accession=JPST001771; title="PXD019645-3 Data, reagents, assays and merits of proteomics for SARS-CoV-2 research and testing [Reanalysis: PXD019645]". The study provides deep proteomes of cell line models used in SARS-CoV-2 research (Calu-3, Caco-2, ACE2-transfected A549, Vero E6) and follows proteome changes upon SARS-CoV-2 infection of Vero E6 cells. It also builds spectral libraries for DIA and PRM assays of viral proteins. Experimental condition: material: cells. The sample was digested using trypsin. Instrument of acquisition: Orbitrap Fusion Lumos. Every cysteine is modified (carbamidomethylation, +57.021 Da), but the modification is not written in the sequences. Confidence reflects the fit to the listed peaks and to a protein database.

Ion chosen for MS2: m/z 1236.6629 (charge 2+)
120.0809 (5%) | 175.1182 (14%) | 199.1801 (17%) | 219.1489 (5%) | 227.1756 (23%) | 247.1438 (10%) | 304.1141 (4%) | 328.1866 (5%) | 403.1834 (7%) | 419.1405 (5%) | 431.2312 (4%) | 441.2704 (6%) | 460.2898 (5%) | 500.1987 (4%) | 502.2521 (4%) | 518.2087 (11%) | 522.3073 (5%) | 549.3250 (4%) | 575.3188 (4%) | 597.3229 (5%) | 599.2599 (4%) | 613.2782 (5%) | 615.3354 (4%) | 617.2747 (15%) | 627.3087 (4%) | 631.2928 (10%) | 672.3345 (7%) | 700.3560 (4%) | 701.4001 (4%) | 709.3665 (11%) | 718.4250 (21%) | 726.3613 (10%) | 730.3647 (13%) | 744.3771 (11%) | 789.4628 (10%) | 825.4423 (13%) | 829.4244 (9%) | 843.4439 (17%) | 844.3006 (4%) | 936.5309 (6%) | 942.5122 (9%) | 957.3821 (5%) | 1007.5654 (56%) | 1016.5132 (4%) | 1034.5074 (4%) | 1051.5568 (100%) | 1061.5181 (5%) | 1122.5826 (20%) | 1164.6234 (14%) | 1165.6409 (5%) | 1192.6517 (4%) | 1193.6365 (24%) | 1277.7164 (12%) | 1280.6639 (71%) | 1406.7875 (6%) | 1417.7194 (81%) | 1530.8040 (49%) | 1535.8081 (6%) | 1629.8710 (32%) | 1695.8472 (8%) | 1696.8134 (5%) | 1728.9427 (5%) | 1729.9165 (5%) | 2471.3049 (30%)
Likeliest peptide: IIVDSSEVVIHSADAFAPVAYLR
Match probability: 99%
Mods: none; Elemental formula: C113H178N28O34; Monoisotopic mass: 2471.3060 Da; Explained intensity: 63%
Peak identities:
120.0809 (5%) "F immonium" | 175.1182 (14%) "y1+" | 199.1801 (17%) "a2+" | 219.1489 (5%) "n/a" | 227.1756 (23%) "b2+" | 247.1438 (10%) "n/a" | 304.1141 (4%) "int. SSE" | 328.1866 (5%) "int. IVD" | 403.1834 (7%) "int. SSEV" | 419.1405 (5%) "int. DSSE" | 431.2312 (4%) "int. PVAY" | 441.2704 (6%) "b4+" | 460.2898 (5%) "n/a" | 500.1987 (4%) "n/a" | 502.2521 (4%) "n/a" | 518.2087 (11%) "n/a" | 522.3073 (5%) "y4+" | 549.3250 (4%) "n/a" | 575.3188 (4%) "n/a" | 597.3229 (5%) "y11++" | 599.2599 (4%) "n/a" | 613.2782 (5%) "n/a" | 615.3354 (4%) "b6+" | 617.2747 (15%) "n/a" | 627.3087 (4%) "n/a" | 631.2928 (10%) "n/a" | 672.3345 (7%) "n/a" | 700.3560 (4%) "y13-H2O++" | 701.4001 (4%) "y6-NH3+" | 709.3665 (11%) "y13++" | 718.4250 (21%) "y6+" | 726.3613 (10%) "b7-H2O+" | 730.3647 (13%) "n/a" | 744.3771 (11%) "b7+" | 789.4628 (10%) "y7+" | 825.4423 (13%) "b8-H2O+" | 829.4244 (9%) "n/a" | 843.4439 (17%) "b8+" | 844.3006 (4%) "n/a" | 936.5309 (6%) "y8+" | 942.5122 (9%) "b9+" | 957.3821 (5%) "n/a" | 1007.5654 (56%) "y9+" | 1016.5132 (4%) "n/a" | 1034.5074 (4%) "n/a" | 1051.5568 (100%) "n/a" | 1061.5181 (5%) "n/a" | 1122.5826 (20%) "y10+" | 1164.6234 (14%) "n/a" | 1165.6409 (5%) "n/a" | 1192.6517 (4%) "b11+" | 1193.6365 (24%) "y11+" | 1277.7164 (12%) "n/a" | 1280.6639 (71%) "y12+" | 1406.7875 (6%) "n/a" | 1417.7194 (81%) "y13+" | 1530.8040 (49%) "y14+" | 1535.8081 (6%) "n/a" | 1629.8710 (32%) "y15+" | 1695.8472 (8%) "n/a" | 1696.8134 (5%) "n/a" | 1728.9427 (5%) "y16+" | 1729.9165 (5%) "n/a" | 2471.3049 (30%) "n/a"